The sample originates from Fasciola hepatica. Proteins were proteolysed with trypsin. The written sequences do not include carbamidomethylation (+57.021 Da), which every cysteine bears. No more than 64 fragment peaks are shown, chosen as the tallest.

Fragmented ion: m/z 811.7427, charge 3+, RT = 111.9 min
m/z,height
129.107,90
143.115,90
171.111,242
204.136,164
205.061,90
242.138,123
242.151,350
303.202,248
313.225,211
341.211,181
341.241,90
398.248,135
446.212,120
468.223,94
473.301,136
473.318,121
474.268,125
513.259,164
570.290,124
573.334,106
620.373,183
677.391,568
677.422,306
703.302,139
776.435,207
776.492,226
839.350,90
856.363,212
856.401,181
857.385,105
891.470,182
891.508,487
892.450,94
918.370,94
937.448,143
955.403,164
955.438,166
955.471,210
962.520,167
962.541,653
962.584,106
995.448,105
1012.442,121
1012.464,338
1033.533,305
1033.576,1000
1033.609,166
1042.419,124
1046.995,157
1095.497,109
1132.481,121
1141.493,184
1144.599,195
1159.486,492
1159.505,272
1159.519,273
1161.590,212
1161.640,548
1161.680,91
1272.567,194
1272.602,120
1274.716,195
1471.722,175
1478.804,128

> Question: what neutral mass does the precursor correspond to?
The value is 2432.206 Da, the product of (m/z − 1.00728) and 3.

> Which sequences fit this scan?
1. VAAVGDGGNDVGM(ox)IQAADVGFGLVGK [99%]

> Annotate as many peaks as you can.
204.136 y(2)
303.202 y(3)
473.301 y(5)
620.373 y(6)
677.391 y(7)
891.508 y(9)
962.541 y(10)
1033.576 y(11)
1161.640 y(12)
1274.716 y(13)
1046.995 y(22) 2+
171.111 b(2)
242.151 b(3)
513.259 b(6)
570.290 b(7)
856.363 b(10)
955.438 b(11)
1012.464 b(12)
1159.505 b(13)
1272.602 b(14)
1144.599 y(12)-NH3
839.350 b(10)-NH3
937.448 b(11)-H2O
995.448 b(12)-NH3
1141.493 b(13)-H2O

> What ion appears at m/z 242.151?
The peak at m/z 242.151 is b(3): the first 3 residues (VAA), charge 1+.

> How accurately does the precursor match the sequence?
We calculate m/z 811.7408, so the error is +2.3 ppm.